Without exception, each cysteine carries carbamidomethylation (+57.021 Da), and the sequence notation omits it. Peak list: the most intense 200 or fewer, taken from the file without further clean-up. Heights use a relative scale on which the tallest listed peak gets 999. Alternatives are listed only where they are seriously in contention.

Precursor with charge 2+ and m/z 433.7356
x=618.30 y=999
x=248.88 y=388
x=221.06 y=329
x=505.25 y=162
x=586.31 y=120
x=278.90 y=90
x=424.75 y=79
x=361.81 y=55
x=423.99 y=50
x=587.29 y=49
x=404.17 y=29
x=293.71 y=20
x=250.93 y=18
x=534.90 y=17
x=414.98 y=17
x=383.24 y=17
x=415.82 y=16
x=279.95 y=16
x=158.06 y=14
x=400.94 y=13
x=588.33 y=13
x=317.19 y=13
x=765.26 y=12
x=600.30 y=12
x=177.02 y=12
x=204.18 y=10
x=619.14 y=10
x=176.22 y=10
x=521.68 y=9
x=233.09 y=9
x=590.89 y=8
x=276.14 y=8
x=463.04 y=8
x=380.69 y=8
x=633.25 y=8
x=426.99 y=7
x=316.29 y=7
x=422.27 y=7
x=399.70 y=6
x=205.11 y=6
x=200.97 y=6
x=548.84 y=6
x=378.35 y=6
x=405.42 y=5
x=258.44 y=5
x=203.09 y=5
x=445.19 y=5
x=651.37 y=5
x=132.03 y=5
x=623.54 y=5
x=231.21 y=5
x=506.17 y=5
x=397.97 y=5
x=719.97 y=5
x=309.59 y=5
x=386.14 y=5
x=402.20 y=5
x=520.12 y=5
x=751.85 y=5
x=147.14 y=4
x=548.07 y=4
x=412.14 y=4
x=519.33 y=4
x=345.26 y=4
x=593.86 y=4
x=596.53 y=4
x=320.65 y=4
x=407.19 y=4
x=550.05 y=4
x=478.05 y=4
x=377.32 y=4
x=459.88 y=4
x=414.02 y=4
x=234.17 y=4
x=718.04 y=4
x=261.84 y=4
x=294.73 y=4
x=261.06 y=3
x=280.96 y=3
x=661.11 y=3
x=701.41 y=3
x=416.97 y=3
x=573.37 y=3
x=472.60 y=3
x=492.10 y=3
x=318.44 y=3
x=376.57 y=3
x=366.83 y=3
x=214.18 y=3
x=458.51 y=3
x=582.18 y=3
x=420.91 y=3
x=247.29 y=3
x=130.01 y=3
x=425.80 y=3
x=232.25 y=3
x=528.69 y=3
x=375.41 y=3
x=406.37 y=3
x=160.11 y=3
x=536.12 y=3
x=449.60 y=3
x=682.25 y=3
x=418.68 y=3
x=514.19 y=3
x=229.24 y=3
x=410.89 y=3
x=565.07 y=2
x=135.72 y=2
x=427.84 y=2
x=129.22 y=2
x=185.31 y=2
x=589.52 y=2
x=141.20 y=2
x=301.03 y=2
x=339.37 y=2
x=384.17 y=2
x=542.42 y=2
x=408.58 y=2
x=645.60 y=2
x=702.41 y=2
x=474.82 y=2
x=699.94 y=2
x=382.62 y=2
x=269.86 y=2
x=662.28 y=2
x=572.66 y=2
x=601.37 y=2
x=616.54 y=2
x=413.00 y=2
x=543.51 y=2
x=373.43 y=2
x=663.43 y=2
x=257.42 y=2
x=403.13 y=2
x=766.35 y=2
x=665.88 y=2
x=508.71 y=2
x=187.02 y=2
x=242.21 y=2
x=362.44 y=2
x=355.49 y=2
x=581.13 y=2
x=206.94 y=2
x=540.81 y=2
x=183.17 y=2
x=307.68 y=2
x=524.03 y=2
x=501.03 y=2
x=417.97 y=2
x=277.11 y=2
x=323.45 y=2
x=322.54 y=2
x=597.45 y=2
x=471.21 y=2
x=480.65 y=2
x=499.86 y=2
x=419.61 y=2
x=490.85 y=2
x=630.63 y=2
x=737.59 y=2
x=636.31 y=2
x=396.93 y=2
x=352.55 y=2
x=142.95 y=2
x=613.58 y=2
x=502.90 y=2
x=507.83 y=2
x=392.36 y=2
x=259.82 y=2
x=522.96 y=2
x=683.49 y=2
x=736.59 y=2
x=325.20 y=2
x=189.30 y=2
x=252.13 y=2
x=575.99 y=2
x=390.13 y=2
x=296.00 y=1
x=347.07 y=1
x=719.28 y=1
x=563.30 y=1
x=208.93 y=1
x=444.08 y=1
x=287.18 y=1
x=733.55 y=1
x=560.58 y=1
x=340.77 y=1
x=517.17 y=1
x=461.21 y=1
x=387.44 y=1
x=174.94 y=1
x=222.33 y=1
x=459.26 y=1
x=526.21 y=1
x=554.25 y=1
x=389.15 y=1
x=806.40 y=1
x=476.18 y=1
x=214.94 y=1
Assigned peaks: 404.17: y3, 505.25: y4, 618.30: y5, 248.88: b2, 221.06: a2, 424.75: precursor-H2O++, 506.17: y4 isotope, 619.14: y5 isotope
Peptide call: TFITQEK - 0.99
PTMs: none | Elemental formula: C39H63N9O13 | Precursor mass error: +2.4 ppm | Intensity explained: 64% | Source protein: Glutamine amidotransferase class-II (Amuc_0458, B2UNI4) | Position in protein: 430-436 | Neutral mass: 865.457 Da | Order taken from the database: T1-F2, Q5-K7

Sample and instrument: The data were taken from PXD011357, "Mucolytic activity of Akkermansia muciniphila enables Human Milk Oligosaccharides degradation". The specimen is from Akkermansia muciniphila ATCC BAA-835. The study asks whether Akkermansia muciniphila can grow on human milk and degrade human milk oligosaccharides using its mucin-degrading enzymes. Label-free proteomics compared cells grown in basal medium with purified mucin (15 h) against cells grown with 10% human milk (48 h), with 4 biological replicates each and each gel lane cut into three slices. Experimental condition: strain: Muc T (ATCC BAA-835); material: cells; genotype: wild type; medium: basal medium with 0.5% purified mucin; time: 15 h. Protein digestion was performed with trypsin. Spectra were recorded on LTQ Orbitrap using CID fragmentation. Low-resolution MS/MS; allow 0.5 m/z on fragment masses.